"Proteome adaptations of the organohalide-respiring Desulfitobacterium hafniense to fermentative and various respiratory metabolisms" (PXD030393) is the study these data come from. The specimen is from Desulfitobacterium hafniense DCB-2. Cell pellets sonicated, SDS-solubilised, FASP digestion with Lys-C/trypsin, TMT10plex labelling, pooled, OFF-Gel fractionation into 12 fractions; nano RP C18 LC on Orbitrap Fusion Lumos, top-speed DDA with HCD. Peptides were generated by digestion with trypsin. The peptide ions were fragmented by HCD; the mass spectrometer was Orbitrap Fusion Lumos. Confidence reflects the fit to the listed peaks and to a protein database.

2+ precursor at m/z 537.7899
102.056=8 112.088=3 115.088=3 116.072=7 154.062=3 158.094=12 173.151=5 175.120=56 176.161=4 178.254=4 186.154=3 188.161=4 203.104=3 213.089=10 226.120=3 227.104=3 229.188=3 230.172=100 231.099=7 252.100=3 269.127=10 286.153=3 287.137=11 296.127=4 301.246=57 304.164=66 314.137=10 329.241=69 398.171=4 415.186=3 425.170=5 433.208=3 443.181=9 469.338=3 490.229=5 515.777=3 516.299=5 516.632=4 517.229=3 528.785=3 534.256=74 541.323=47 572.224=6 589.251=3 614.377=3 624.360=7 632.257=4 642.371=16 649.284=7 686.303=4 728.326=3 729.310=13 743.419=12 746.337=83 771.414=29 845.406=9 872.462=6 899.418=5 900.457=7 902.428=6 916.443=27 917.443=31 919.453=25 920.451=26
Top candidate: (tmt)-VPDTEER
Probability: 0.99
Alternatives: none
Mods: a TMT 6/10/11-plex tag on the N-terminus
Elemental formula: C42[13C]4H76N11[15N]O17
Theoretical neutral mass: 1073.5556 Da
Intensity explained: 77%
Bonds covered: 6 of 6
Protein match: Prokaryotic membrane lipoprotein lipid attachment site profile (Dhaf_0501, B8FU19)
Position in protein: 121-127
Observed mass: 1073.565 Da
Peak labels:
y1 +R 175.120
y2 +E 304.164
y3 +E 433.208
y4 +T 534.256
y5 +D 649.284
y6 +P 746.337
b1 +(tmt)-V 329.241
b3 +PD 541.323
b4 +T 642.371
b5 +E 771.414
b6 +E 900.457
y1-NH3 158.094
y2-H2O 286.153
y2-NH3 287.137
y4-NH3 517.229
y5-NH3 632.257
y6-H2O 728.326
y6-NH3 729.310
b4-H2O 624.360
a1 301.246
a4 614.377
a5 743.419
a6 872.462
p-H2O^2 528.785
internal TE-CO 203.104
internal PD 213.089
internal TE 231.099
internal PDT-H2O 296.127
internal PDT 314.137
internal PDTE 443.181
internal PDTEE 572.224
imm. E 102.056
imm. R-NH3 112.088
tag ion 230.172